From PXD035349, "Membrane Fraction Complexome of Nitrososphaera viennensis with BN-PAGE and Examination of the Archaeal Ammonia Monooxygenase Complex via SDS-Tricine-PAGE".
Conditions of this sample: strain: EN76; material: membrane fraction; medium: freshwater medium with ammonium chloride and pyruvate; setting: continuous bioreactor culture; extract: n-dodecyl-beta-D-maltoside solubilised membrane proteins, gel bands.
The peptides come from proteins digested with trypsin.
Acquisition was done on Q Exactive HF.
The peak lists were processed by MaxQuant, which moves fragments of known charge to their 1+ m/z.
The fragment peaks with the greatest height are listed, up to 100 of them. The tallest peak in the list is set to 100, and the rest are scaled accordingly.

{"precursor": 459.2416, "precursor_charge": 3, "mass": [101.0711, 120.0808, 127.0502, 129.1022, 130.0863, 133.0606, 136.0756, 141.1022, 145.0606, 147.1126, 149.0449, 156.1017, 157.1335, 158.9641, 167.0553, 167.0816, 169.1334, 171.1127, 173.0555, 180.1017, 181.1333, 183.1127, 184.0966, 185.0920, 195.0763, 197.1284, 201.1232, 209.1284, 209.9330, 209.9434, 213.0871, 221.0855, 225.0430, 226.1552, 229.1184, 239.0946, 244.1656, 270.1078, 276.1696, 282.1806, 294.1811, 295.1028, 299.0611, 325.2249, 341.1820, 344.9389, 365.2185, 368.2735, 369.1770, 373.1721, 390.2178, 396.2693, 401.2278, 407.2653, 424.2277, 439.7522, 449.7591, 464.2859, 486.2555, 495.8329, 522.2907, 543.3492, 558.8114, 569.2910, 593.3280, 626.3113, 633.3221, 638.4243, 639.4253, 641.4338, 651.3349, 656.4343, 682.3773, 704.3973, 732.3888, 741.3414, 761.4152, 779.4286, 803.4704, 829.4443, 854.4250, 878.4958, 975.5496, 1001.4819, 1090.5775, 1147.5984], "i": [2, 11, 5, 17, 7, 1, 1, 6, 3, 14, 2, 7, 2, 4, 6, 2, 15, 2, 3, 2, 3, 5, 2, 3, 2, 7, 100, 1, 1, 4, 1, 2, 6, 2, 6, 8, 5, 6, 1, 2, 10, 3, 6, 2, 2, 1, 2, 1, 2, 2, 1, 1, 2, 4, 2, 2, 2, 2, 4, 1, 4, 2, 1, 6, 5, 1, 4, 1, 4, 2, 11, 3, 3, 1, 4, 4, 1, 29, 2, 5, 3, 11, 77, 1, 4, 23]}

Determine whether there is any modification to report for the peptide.
No modification to report.

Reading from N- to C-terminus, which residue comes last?
K, that is, lysine.

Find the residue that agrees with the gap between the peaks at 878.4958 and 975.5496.
gap=97.0538; residue=proline (P); residue mass=97.0528

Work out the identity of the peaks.
y1 at 147.1126 | y2 at 294.1811 | y3 at 407.2653 | y4 at 522.2907 | y5 at 651.3349 | y6 at 779.4286 | y6(2+) at 390.2178 | y7 at 878.4958 | y7(2+) at 439.7522 | y8 at 975.5496 | y9 at 1090.5775 | y10 at 1147.5984 | b2 at 229.1184 | b8 at 854.4250 | y1-18 at 129.1022 | y1-17 at 130.0863 | y2-18 at 276.1696 | y5-18 at 633.3221 | y6-18 at 761.4152 | a2 at 201.1232 | internal GD-28 at 145.0606 | internal PV-28 at 169.1334 | internal IG at 171.1127 | internal GD at 173.0555 | internal DP-28 at 185.0920 | internal PV at 197.1284 | internal DP at 213.0871 | internal GDP at 270.1078 | internal PVK at 325.2249 | internal GDPV at 369.1770 | internal KED at 373.1721 | internal KEDI at 486.2555 | internal PVKED at 569.2910 | internal PVKEDI at 682.3773 | Imm-F at 120.0808

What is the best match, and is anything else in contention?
{"DIGDPVKEDIFK": "near certain"}

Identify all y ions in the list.
y1, y2, y3, y4, y5, y6, y7, y8, y9 and y10.

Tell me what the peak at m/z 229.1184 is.
The peak at m/z 229.1184 belongs to b2, i.e. the first 2 residues (DI), charge 1+.

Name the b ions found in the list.
b2 and b8.

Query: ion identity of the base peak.
m/z: 201.1232 | Ion: a2 | Description: the first 2 residues (DI), charge 1+, minus CO